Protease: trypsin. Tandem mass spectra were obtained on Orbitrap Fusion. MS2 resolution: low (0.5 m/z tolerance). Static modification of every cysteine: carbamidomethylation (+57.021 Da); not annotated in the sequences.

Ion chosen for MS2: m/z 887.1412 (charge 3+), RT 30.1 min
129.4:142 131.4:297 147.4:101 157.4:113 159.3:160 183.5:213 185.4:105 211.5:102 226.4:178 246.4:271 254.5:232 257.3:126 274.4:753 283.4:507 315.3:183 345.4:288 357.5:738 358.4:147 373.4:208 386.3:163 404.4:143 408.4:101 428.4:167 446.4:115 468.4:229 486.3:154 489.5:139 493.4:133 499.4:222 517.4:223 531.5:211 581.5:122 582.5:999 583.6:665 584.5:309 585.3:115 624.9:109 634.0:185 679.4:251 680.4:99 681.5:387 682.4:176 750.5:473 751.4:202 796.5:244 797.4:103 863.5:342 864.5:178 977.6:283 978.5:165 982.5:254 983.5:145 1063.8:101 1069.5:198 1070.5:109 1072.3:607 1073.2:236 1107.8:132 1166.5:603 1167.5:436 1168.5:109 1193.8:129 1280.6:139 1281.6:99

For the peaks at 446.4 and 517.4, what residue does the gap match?
That is a gap of 71.0, so it matches alanine (A) (residue mass 71.0).

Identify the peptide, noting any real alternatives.
LCATAPGKPLWAINPSWDVPQPLK (0.99)

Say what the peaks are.
  147.4 y1
  357.5 y3
  582.5 y5
  681.5 y6
  982.5 y8
  1069.5 y9
  1166.5 y10
  1280.6 y11
  1072.3 y19++
  1107.8 y20++
  1193.8 y22++
  274.4 b2
  345.4 b3
  446.4 b4
  517.4 b5
  634.0 b12++
  468.4 y4-NH3
  428.4 b4-H2O
  499.4 b5-H2O
  624.9 b12-H2O++
  159.3 imm. W
  358.4 y3 isotope
  682.4 y6 isotope
  983.5 y8 isotope
  1070.5 y9 isotope
  1167.5 y10 isotope
  1281.6 y11 isotope

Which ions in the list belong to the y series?
y1, y3, y5, y6, y8, y9, y10, y11, y19, y20 and y22.

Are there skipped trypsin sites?
Count: 0.

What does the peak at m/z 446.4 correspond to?
The signal at m/z 446.4 corresponds to b4, namely the first 4 residues (LCAT), charge 1+.